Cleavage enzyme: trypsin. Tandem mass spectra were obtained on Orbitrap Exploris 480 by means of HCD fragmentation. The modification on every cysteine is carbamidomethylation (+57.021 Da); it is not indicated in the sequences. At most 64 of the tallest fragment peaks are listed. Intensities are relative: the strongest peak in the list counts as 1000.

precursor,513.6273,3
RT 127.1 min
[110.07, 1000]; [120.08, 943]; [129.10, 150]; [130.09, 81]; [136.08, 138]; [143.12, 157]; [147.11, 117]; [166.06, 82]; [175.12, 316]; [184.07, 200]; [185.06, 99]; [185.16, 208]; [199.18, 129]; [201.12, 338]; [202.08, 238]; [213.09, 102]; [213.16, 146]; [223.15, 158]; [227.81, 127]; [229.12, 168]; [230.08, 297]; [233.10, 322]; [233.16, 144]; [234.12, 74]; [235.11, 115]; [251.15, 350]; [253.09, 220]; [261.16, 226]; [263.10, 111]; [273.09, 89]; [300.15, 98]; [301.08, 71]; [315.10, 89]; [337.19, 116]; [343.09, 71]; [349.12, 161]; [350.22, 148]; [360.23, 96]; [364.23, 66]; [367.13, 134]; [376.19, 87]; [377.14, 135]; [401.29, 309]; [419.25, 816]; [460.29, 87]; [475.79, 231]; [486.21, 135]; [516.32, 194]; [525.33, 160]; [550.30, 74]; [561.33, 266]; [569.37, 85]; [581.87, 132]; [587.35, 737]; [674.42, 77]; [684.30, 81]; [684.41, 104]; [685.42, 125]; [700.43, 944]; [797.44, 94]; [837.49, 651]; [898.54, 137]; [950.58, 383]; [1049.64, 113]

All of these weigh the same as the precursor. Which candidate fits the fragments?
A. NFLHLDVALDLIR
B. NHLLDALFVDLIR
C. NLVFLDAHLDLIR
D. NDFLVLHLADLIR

Candidate D.

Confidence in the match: firm, 99%
Assigned peaks: {"110.07": "immonium H", "120.08": "immonium F", "175.12": "y1", "185.16": "internal LV-CO", "201.12": "internal DL-CO", "202.08": "a2", "213.16": "internal LV", "223.15": "internal LH-CO", "229.12": "internal DL", "230.08": "b2", "233.16": "internal FL-CO", "235.11": "internal DF-CO", "251.15": "internal LH", "261.16": "internal FL", "263.10": "internal DF", "300.15": "internal LAD", "350.22": "internal VLH", "360.23": "internal FLV", "364.23": "internal LHL", "376.19": "internal DFL", "377.14": "b3", "401.29": "y3", "419.25": "y7²⁺", "475.79": "y8²⁺", "516.32": "y4", "525.33": "y9²⁺", "581.87": "y10²⁺", "587.35": "y5", "700.43": "y6", "837.49": "y7", "950.58": "y8", "1049.64": "y9"}